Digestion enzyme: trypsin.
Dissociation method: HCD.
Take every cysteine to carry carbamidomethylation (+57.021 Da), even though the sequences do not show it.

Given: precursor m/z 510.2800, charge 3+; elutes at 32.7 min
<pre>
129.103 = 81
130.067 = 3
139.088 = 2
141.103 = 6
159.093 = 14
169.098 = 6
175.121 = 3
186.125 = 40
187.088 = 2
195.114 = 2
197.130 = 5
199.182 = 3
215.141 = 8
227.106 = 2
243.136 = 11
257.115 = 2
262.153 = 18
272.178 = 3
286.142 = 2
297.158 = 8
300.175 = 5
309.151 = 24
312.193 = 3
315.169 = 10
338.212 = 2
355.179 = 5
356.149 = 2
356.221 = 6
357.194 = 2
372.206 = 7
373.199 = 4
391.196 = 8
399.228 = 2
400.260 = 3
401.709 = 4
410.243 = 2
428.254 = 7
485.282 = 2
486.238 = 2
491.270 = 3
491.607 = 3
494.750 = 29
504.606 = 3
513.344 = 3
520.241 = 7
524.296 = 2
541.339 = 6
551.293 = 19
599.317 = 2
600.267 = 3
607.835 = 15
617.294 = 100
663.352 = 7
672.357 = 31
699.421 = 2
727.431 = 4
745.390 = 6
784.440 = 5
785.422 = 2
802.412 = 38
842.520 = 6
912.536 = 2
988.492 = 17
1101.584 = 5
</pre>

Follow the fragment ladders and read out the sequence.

Precursor m/z 510.2800, charge 3+, neutral mass 1527.818 Da.

The y ladder begins at 19.018 (water plus a proton) and is read from the C-terminus:
y1 175.121: +156.103 = R
y2 262.153: +87.032 = S
y3 391.196: +129.043 = E
y4 520.241: +129.045 = E
y5 617.294: +97.053 = P
y6 745.390: +128.096 = K
y7 802.412: +57.022 = G
y8 988.492: +186.080 = W
y9 1101.584: +113.092 = L/I
Remainder from the last y ion to MH+: 427.24 = a gap of unknown composition

From a start of one proton (1.007), the b ions read from the N-terminal end:
b2 186.125: +185.118 = perhaps G + K (order unknown)
b3 315.169: +129.044 = E
b4 428.254: +113.085 = L/I
b5 541.339: +113.085 = L/I
b7 784.440: +243.101 = perhaps D + Q, or E + N, or G + W (order unknown)
b8 912.536: +128.096 = K

These singly charged ions give only part of the sequence: (185.118 Da)ELLWGKPEESR. Any L could be I.

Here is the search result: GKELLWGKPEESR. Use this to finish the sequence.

- GK: calculated 185.116, observed 185.118
The whole peptide comes to 1527.805 Da, against 1527.818 measured.

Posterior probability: 99%
Identified fragments: 175.121 is y1, 262.153 is y2, 391.196 is y3, 520.241 is y4, 617.294 is y5, 309.151 is y5++, 745.390 is y6, 373.199 is y6++, 802.412 is y7, 401.709 is y7++, 988.492 is y8, 494.750 is y8++, 1101.584 is y9, 551.293 is y9++, 607.835 is y10++, 672.357 is y11++, 491.270 is y12+++, 186.125 is b2, 315.169 is b3, 428.254 is b4, 541.339 is b5, 784.440 is b7, 912.536 is b8, 600.267 is y5-NH3, 486.238 is y8-NH3++, 599.317 is y10-NH3++, 663.352 is y11-H2O++, 169.098 is b2-NH3, 297.158 is b3-H2O, 410.243 is b4-H2O, 400.260 is a4, 513.344 is a5, 504.606 is prec-NH3+++, 215.141 is int. EL-CO, 227.106 is int. PE, 243.136 is int. EL, 272.178 is int. LW-CO, 300.175 is int. LW, 338.212 is int. ELL-H2O, 356.149 is int. PEE, 356.221 is int. ELL, 357.194 is int. LWG, 372.206 is int. WGK, 159.093 is immonium W, 491.607 is y12+++ isotope